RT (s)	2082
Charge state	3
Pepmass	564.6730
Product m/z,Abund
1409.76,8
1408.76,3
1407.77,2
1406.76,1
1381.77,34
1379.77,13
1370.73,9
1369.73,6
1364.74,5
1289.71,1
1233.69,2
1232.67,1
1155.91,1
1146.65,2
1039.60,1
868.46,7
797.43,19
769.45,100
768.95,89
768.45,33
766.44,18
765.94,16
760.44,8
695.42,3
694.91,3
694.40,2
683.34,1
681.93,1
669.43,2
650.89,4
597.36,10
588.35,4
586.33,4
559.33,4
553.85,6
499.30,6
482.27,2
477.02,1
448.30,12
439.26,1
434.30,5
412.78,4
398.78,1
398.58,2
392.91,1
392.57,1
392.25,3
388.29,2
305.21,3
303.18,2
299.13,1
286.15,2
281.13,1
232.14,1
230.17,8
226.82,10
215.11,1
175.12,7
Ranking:
  [+304.2071]-SK[+304.2071]APNSPVAGR - confident
Chemical formula: C61[13C]14H128N18[15N]4O21
Monoisotopic mass: 1690.9975 Da
Share of listed intensity explained: 20%
Precursor neutral mass: 1690.997 Da
Identified fragments: 175.12 (y1), 215.11 (y2-17), 232.14 (y2), 286.15 (y3-17), 303.18 (y3), 305.21 (tag ion), 392.25 (b1), 412.78 (b2^2), 448.30 (b3^2), 482.27 (y5-17), 499.30 (y5), 553.85 (b5^2), 586.33 (y6), 588.35 (b6-18^2), 597.36 (b6^2), 650.89 (y10^2), 683.34 (y7-17), 695.42 (b8^2), 797.43 (y8), 868.46 (y9)

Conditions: Digestion was done with trypsin. The data come from Orbitrap Fusion Lumos.